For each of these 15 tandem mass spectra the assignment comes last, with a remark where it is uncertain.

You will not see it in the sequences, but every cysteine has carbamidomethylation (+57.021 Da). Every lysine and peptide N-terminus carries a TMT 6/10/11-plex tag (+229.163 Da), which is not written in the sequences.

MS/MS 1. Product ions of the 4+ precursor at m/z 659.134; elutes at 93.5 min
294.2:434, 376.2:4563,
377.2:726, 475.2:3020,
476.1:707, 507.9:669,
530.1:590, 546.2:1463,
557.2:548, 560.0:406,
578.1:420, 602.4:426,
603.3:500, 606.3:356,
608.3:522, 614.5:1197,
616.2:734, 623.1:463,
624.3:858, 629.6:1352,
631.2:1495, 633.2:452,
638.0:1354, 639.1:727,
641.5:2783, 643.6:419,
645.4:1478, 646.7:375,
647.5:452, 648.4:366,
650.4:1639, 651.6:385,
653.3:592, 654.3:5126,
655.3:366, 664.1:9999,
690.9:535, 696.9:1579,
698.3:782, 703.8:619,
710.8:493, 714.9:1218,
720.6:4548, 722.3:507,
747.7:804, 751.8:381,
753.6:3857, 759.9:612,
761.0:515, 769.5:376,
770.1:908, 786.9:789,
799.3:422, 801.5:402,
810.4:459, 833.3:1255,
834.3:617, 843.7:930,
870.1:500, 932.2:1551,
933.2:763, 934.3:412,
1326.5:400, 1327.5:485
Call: ELIITAGGENVPPVPIEEAVK
Confidence: 99%
PTMs: only the fixed ones
Fragment ions: 376.2 y1; 377.2 y1 13C; 475.2 y2; 476.1 y2 13C; 546.2 y3; 614.5 b10 2+; 645.4 y10-H2O 2+; 654.3 y10 2+; 664.1 b11 2+; 698.3 b4; 799.3 b5; 810.4 b14 2+; 1326.5 b11

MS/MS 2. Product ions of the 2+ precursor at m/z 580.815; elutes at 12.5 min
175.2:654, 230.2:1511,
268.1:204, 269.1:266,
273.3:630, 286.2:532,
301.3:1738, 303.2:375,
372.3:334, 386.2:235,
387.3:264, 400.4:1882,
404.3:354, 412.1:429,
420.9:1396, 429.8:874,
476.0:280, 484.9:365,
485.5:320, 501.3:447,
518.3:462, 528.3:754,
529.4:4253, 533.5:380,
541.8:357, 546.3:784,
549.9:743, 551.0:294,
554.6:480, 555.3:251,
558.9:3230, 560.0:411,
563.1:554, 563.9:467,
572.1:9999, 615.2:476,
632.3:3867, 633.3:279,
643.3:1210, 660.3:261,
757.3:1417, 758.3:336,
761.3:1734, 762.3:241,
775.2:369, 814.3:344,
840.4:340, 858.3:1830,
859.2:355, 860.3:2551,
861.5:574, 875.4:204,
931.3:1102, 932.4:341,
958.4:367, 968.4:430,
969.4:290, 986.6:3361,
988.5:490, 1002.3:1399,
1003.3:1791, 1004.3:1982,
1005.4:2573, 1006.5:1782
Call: AVENNTQR
Confidence: 99%
PTMs: only the fixed ones
Fragment ions: 175.2 y1; 273.3 a1; 301.3 b1; 303.2 y2; 372.3 a2; 386.2 y3-H2O; 387.3 y3-NH3; 400.4 b2; 404.3 y3; 518.3 y4; 529.4 b3; 572.1 precursor-H2O 2+; 632.3 y5; 633.3 y5 13C; 643.3 b4; 757.3 b5; 758.3 b5 13C; 761.3 y6; 762.3 y6 13C; 840.4 b6-H2O; 858.3 b6; 859.2 b6 13C; 860.3 y7; 861.5 y7 13C; 968.4 b7-H2O; 986.6 b7

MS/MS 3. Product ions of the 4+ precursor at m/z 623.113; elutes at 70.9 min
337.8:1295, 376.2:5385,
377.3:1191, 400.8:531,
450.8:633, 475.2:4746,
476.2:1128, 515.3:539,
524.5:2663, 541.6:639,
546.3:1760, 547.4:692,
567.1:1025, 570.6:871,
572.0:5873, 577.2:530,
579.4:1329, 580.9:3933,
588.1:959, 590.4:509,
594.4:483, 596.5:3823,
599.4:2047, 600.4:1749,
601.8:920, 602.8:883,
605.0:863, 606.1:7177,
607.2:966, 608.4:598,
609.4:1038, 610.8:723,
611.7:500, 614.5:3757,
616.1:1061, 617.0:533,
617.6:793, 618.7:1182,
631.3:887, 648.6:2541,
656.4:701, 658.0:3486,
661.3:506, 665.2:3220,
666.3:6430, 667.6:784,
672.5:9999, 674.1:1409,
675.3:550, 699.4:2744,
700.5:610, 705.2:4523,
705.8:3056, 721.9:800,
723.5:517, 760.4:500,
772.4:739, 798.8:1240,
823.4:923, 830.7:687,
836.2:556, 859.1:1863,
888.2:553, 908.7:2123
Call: TSSVTLQTITAQNAAVQAVK
Confidence: 99%
PTMs: only the fixed ones
Fragment ions: 337.8 y4 2+; 376.2 y1; 377.3 y1 13C; 475.2 y2; 476.2 y2 13C; 546.3 y3; 547.4 y3 13C; 579.4 y9 2+; 618.7 precursor-H2O 4+; 631.3 b10 2+; 658.0 b11-H2O 2+; 665.2 y11 2+; 705.2 b5; 721.9 y12 2+ or b12-H2O 2+; 772.4 y13 2+; 823.4 b14 2+; 859.1 b15 2+; 908.7 b16 2+

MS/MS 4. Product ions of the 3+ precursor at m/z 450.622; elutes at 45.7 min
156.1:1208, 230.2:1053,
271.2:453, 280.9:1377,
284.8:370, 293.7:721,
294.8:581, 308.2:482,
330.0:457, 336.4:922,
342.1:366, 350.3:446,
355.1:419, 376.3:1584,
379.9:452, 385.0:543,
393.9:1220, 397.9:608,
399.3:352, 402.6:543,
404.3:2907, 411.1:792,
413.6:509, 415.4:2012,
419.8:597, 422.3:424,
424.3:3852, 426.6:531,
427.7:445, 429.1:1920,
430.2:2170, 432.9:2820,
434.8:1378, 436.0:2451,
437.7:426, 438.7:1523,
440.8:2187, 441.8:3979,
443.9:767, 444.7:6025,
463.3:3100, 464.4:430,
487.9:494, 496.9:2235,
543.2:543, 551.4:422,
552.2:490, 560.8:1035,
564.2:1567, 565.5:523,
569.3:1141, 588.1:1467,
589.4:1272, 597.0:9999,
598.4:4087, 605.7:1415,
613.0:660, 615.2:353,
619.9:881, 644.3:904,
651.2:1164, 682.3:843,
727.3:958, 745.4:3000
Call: RLSLSTSK
Confidence: 99%
PTMs: only the fixed ones
Fragment ions: 350.3 b4 2+; 376.3 y1; 393.9 b5 2+; 463.3 y2; 464.4 y2 13C; 487.9 b7 2+; 564.2 y3; 569.3 b3-NH3; 651.2 y4

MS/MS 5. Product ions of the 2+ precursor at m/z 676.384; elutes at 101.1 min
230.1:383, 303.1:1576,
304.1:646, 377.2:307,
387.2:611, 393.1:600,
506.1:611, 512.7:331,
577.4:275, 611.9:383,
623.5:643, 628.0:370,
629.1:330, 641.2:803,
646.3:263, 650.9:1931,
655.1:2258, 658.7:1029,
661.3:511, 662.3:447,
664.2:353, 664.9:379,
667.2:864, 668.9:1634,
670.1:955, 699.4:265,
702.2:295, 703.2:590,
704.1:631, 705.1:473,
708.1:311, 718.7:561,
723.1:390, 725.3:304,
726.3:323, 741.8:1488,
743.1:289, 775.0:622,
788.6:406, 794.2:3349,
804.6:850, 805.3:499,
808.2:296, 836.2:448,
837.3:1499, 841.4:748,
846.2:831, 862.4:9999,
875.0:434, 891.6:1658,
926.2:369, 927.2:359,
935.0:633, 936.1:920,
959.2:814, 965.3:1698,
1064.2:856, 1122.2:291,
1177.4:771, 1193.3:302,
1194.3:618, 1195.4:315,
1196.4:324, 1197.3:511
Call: YLGCIEVLR
Confidence: 90%
PTMs: only the fixed ones
Fragment ions: 387.2 y3; 393.1 b1; 506.1 b2; 667.2 precursor-H2O 2+; 723.1 b4; 836.2 b5; 846.2 y7; 959.2 y8; 965.3 b6; 1177.4 b8

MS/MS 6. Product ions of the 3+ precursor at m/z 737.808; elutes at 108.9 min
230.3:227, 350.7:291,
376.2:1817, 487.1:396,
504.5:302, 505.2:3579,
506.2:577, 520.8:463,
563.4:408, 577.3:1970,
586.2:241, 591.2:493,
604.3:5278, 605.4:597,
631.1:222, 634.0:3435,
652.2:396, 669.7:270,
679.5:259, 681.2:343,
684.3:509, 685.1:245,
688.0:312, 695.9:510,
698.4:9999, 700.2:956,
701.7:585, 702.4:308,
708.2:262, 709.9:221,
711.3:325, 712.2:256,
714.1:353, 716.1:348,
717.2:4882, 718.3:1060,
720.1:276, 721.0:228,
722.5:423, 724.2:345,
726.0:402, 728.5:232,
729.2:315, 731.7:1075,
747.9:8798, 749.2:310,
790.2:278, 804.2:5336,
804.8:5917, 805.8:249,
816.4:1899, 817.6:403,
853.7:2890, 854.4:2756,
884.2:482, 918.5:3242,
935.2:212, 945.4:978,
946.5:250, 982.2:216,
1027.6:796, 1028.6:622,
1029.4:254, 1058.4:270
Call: LKPWGLLEVLVEK
Confidence: 99%
PTMs: only the fixed ones
Fragment ions: 376.2 y1; 505.2 y2; 506.2 y2 13C; 577.3 b6 2+ or y8-H2O 2+; 604.3 y3; 605.4 y3 13C; 634.0 b7 2+; 698.4 b8 2+; 700.2 b2 or y4-NH3; 717.2 y4; 718.3 y4 13C; 731.7 precursor-H2O 3+; 747.9 b9 2+; 804.8 b10 2+; 816.4 y5; 817.6 y5 13C; 853.7 b11 2+; 918.5 b12 2+; 935.2 y12 2+; 945.4 y6; 946.5 y6 13C

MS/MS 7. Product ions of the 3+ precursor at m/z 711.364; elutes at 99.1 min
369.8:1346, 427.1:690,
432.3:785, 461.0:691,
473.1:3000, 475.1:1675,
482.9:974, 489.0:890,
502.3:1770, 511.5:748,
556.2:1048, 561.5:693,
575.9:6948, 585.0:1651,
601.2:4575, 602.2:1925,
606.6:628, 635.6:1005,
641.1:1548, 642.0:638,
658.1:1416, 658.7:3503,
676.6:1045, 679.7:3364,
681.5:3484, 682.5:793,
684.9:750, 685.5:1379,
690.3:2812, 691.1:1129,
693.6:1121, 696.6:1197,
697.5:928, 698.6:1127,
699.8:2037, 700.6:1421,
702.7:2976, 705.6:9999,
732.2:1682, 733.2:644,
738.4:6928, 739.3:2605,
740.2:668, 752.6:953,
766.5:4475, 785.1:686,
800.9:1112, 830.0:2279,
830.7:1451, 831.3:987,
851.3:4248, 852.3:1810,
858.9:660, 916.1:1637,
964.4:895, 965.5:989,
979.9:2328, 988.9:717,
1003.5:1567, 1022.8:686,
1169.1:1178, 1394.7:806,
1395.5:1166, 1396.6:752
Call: GGMPCMGTFLLHQGIQR
Confidence: 99%
PTMs: only the fixed ones
Fragment ions: 369.8 y6 2+; 473.1 y4; 475.1 b3; 482.9 y8 2+; 502.3 b8-H2O 2+; 556.2 y9 2+; 575.9 b9-H2O 2+; 585.0 b9 2+; 601.2 y5; 602.2 y5 13C; 606.6 y10 2+; 635.6 y11 2+; 641.1 b10 2+; 705.6 precursor-H2O 3+; 732.2 b5; 733.2 b5 13C; 738.4 y6; 739.3 y6 13C; 766.5 b12 2+; 830.7 b13 2+; 851.3 y7; 852.3 y7 13C; 858.9 b14 2+; 964.4 y8; 979.9 b16 2+; 1394.7 b11

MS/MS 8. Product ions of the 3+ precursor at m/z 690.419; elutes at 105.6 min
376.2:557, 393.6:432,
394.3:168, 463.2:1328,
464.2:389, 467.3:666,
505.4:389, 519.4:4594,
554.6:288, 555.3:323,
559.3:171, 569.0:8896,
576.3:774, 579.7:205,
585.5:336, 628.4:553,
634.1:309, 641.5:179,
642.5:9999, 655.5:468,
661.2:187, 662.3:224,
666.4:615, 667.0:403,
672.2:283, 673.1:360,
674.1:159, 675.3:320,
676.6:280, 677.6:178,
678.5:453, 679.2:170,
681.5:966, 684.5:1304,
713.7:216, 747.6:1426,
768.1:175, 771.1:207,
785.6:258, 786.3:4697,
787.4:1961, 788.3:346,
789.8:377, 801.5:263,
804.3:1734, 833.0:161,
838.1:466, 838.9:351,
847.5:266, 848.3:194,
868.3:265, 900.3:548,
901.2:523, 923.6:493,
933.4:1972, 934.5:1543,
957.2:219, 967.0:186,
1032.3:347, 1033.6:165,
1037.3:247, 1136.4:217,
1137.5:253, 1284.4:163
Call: LSELVEHVFPLLSK
Confidence: 99%
PTMs: only the fixed ones
Fragment ions: 376.2 y1; 393.6 y5 2+; 463.2 y2; 464.2 y2 13C; 519.4 b7 2+; 569.0 b8 2+; 585.5 y8 2+; 642.5 b9 2+; 672.2 b4; 684.5 precursor-H2O 3+; 747.6 b11 2+; 786.3 y5; 787.4 y5 13C; 804.3 b12 2+; 847.5 b13 2+; 900.3 b6; 933.4 y6; 1136.4 b8

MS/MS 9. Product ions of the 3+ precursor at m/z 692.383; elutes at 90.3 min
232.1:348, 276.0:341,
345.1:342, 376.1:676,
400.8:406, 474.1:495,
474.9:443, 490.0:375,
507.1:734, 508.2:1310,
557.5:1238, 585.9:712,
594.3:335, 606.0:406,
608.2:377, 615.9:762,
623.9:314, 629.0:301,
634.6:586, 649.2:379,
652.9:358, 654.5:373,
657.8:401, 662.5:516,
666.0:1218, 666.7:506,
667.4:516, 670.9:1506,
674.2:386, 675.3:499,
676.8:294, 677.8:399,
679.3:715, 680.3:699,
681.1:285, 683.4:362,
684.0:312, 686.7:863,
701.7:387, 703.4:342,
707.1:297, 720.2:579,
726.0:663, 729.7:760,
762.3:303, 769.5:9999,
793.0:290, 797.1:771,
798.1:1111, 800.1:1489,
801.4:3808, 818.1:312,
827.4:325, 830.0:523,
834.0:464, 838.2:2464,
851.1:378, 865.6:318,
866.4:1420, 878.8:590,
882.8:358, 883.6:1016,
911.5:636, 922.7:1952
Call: APNILLYVGSGSEEALGR
Confidence: 90%
PTMs: only the fixed ones
Fragment ions: 232.1 y2; 345.1 y3; 508.2 b7 2+; 557.5 b8 2+; 674.2 y6; 686.7 precursor-H2O 3+; 801.4 y8-NH3; 866.4 b15 2+; 922.7 b16 2+

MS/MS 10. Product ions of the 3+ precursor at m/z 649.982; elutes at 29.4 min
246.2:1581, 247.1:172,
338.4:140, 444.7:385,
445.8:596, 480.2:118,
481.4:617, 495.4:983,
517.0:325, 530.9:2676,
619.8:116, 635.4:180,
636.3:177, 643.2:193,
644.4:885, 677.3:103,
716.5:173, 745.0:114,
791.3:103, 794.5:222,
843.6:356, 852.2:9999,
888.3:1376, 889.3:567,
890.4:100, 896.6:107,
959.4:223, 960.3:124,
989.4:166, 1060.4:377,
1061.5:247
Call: RCETNVAPNCGVDAR
Confidence: 99%
PTMs: only the fixed ones
Fragment ions: 246.2 y2; 444.7 y8 2+; 445.8 b5 2+; 495.4 b6 2+; 530.9 b7 2+; 677.3 y6; 791.3 y7; 794.5 b12 2+; 852.2 b13 2+; 888.3 y8; 889.3 y8 13C; 959.4 y9; 960.3 y9 13C; 989.4 b6; 1060.4 b7; 1061.5 b7 13C

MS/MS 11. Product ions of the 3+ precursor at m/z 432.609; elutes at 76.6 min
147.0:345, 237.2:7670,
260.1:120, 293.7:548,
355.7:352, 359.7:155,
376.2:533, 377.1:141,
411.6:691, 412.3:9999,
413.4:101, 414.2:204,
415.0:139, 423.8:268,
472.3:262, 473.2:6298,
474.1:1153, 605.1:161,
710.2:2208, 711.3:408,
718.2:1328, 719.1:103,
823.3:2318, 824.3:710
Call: FGLYLPK
Confidence: 99%
PTMs: only the fixed ones
Fragment ions: 237.2 y2 2+; 293.7 y3 2+; 355.7 b4 2+; 376.2 y1; 412.3 b5 2+; 473.2 y2; 474.1 y2 13C; 710.2 b4; 711.3 b4 13C; 823.3 b5; 824.3 b5 13C

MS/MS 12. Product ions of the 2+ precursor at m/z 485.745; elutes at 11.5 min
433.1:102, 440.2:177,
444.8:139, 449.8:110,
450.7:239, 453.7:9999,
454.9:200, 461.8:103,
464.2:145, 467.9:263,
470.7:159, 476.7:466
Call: STGM(+15.99)SSR
Confidence: 60%
Fragment ions: 476.7 precursor-H2O 2+

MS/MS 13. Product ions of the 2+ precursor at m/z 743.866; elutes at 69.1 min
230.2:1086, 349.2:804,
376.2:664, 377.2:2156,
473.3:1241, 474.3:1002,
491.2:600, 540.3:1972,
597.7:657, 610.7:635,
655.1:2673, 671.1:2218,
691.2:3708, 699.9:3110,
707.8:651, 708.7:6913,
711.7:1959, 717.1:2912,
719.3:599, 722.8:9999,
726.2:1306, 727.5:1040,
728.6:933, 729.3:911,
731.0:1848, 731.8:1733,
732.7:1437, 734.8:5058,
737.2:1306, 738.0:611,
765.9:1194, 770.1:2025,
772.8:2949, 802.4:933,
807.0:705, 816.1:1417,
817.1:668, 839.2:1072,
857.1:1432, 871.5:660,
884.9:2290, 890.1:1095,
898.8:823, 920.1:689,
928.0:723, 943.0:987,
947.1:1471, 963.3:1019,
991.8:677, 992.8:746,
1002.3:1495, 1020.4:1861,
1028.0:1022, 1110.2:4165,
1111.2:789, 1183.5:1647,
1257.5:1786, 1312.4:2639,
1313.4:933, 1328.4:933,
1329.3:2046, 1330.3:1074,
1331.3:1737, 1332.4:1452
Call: FYMVSYYER
Confidence: 99%
PTMs: only the fixed ones
Fragment ions: 349.2 a1; 377.2 b1; 540.3 b2; 671.1 b3; 717.1 y5; 734.8 precursor-H2O 2+; 770.1 b4; 816.1 y6; 817.1 y6 13C; 839.2 b5-H2O; 857.1 b5; 947.1 y7; 1002.3 b6-H2O; 1020.4 b6; 1110.2 y8; 1111.2 y8 13C; 1183.5 b7; 1312.4 b8; 1313.4 b8 13C

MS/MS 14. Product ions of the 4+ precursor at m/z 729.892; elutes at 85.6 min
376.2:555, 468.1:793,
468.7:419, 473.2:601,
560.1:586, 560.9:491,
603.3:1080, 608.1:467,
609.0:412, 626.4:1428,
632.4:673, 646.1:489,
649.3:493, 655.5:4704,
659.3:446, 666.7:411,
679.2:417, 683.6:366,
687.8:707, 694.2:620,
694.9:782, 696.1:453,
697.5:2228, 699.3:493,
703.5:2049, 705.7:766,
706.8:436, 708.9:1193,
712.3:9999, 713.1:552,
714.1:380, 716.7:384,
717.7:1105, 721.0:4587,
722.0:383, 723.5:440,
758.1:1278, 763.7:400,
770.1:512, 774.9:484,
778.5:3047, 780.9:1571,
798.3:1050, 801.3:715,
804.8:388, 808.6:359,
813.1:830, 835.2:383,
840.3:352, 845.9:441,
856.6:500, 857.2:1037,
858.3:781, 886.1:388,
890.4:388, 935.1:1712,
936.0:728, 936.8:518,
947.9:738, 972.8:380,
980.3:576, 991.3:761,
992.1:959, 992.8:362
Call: CSALIPRPQLELAESSPAASFLSSR
Confidence: 90%
PTMs: only the fixed ones
Fragment ions: 655.5 y13 2+; 712.3 y14 2+

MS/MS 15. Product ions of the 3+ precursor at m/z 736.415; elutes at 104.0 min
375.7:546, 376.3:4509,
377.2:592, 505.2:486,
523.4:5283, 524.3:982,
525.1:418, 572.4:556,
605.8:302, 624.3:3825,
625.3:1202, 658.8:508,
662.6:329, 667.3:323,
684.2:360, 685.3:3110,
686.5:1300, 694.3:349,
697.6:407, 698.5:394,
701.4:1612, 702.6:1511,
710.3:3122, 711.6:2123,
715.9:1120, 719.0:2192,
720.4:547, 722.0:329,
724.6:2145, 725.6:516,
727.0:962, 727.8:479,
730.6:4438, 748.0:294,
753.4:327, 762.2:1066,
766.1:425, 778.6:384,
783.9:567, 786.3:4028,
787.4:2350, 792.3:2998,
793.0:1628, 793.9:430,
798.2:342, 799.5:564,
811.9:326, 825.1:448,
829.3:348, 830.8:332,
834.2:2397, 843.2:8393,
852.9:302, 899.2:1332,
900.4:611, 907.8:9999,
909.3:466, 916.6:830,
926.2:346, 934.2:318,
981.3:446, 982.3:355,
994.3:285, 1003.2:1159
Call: TQILTPNTQDELTFK
Confidence: 99%
PTMs: only the fixed ones
Fragment ions: 376.3 y1; 377.2 y1 13C; 523.4 y2; 524.3 y2 13C; 572.4 b3; 624.3 y3; 625.3 y3 13C; 685.3 b4; 686.5 b4 13C; 727.0 b11-H2O 2+; 730.6 precursor-H2O 3+; 762.2 y11 2+; 786.3 b5; 787.4 b5 13C; 792.3 b12 2+; 834.2 b13-H2O 2+; 843.2 b13 2+; 916.6 b14 2+

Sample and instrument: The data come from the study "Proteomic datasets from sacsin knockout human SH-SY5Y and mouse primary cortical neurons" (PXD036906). Sample species: Mus musculus. Enzymatic digestion was performed using trypsin. The fragmentation method was CID. Expect fragment mass errors of up to 0.5 m/z.